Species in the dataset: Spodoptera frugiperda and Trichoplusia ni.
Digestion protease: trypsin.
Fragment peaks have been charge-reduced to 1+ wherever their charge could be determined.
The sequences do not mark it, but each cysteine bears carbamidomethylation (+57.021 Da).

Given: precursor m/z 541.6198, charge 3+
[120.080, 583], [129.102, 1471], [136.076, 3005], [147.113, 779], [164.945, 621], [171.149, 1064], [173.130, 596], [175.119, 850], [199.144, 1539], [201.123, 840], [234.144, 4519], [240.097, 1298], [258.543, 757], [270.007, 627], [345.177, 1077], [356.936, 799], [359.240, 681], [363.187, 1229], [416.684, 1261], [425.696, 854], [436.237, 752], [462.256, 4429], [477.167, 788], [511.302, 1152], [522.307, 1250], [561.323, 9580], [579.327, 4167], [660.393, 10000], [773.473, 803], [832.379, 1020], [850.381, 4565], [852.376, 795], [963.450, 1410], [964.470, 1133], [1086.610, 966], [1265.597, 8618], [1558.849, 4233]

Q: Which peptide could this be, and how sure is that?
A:
- M(ox)FNKPDTIVVVESK - very high, 99%

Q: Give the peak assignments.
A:
- y6, 660.393
- y5, 561.323
- b7, 850.381
- y2, 234.144
- y4, 462.256
- int(VV), 199.144
- y1-H2O, 129.102
- b8, 963.450
- b7-H2O++, 416.684
- y3, 363.187
- y3-H2O, 345.177
- int(VV-CO), 171.149
- b7-H2O, 832.379
- y10, 1086.610
- b7++, 425.696
- y7, 773.473
- y1, 147.113
- imm. F, 120.080

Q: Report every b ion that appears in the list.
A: b7 and b8.